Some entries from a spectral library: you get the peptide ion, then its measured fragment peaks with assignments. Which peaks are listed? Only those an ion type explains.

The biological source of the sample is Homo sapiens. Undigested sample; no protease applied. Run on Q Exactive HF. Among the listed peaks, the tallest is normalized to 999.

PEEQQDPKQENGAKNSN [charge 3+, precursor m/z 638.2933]
133.061	34	y1
199.108	136	a2
202.082	25	y2-H2O
220.093	32	y2
226.155	108	internal PK
227.103	140	b2
244.093	30	internal QD
258.109	26	internal EQ
354.213	30	internal PKQ
356.146	54	b3
462.232	29	y4
472.216	28	y9-H2O^2+
484.204	60	b4
501.196	33	internal EQQD
584.786	34	y11-H2O^2+
590.290	57	y6
594.247	36	b5-H2O
612.263	42	b5
704.331	57	y7
709.275	28	b6-H2O
710.264	56	b6-NH3
727.289	641	b6
790.371	29	b14^2+
816.349	33	y8-NH3
833.378	34	y8
944.405	55	y9-NH3
961.430	43	y9
1169.555	438	y11-NH3
1186.582	999	y11
1686.770	150	y15
1815.807	128	y16
1912.862	435	precursor
How sure: confident

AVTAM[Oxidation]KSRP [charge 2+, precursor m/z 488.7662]
70.066	27	immonium P
72.081	133	immonium V
84.081	53	immonium K-NH3
116.071	40	y1
143.118	577	a2
171.113	235	b2
254.150	46	b3-H2O
272.160	83	b3
272.174	39	y2
317.672	42	y5^2+
325.187	54	b4-H2O
343.199	53	b4
359.204	122	y3
453.247	55	y8^2+
479.761	82	precursor-H2O^2+
570.336	175	y5-CH4SO
634.333	116	y5
641.372	115	y6-CH4SO
705.368	161	b7
742.418	703	y7-CH4SO
806.417	876	y7
861.460	150	b8
976.523	999	precursor
How sure: confident

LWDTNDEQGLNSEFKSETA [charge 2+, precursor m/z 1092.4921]
159.092	261	immonium W
173.092	291	y2-H2O
191.103	334	y2
217.082	255	internal DT
272.176	763	a2
276.171	144	internal FK
300.171	999	b2
302.114	232	internal WD
302.135	404	y3-H2O
389.167	155	y4-H2O
415.198	552	b3
446.153	99	internal DTND
492.246	125	internal SEFK
516.244	148	b4
535.274	875	y5
682.342	799	y6
745.318	151	b6
811.382	157	y7
857.341	91	b7-NH3
898.413	353	y8
1012.457	674	y9
1182.565	797	y11
1292.606	150	y12-H2O
1293.595	187	y12-NH3
1310.614	339	y12
1884.797	441	y17
How sure: confident